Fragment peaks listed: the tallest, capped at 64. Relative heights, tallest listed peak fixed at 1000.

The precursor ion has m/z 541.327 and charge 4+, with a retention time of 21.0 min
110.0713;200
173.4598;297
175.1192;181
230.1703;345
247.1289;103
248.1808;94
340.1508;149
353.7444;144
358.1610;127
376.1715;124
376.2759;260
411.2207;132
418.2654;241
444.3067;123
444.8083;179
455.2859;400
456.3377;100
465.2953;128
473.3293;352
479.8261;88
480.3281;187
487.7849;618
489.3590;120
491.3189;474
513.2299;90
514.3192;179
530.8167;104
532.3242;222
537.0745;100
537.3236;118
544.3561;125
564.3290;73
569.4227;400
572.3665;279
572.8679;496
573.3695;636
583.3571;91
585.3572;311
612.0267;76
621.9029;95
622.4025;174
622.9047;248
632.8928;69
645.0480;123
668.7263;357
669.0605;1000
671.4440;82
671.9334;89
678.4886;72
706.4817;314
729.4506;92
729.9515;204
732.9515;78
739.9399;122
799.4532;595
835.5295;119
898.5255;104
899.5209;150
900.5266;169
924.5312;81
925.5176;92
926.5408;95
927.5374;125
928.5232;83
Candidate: none found

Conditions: Origin (species): Homo sapiens. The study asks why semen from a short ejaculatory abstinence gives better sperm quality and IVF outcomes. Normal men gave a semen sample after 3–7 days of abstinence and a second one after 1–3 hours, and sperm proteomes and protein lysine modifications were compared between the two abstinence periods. Conditions of this sample: material: sperm from semen; clinical group: normal. The digesting enzyme was trypsin. Instrument and fragmentation method: Orbitrap Fusion, HCD.